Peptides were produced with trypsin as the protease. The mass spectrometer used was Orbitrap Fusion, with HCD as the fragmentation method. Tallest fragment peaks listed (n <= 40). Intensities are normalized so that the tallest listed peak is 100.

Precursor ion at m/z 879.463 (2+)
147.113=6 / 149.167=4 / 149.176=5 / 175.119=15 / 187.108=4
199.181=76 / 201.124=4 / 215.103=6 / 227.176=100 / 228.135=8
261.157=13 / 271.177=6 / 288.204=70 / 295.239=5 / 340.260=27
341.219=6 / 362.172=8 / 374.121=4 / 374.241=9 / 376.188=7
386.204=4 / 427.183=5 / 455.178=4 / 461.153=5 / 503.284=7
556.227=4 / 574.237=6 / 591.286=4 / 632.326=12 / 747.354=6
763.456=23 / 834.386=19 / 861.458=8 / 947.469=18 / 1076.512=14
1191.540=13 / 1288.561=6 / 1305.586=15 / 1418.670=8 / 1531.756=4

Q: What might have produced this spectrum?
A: {"IIILNDELSDEELNK": "firm, 99%"}

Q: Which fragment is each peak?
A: 147.113 [y1] | 199.181 [a2] | 201.124 [internal LS] | 227.176 [b2] | 228.135 [internal LN] | 261.157 [y2] | 340.260 [b3] | 341.219 [internal ILN] | 374.121 [internal DEE] | 374.241 [y3] | 461.153 [internal SDEE] | 503.284 [y4] | 632.326 [y5] | 747.354 [y6] | 834.386 [y7] | 947.469 [y8] | 1076.512 [y9] | 1191.540 [y10] | 1288.561 [y11-NH3] | 1305.586 [y11] | 1418.670 [y12] | 1531.756 [y13]

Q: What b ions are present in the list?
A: b2 and b3.

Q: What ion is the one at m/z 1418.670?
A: The annotation at m/z 1418.670 is y12, which stands for the last 12 residues (LNDELSDEELNK), charge 1+.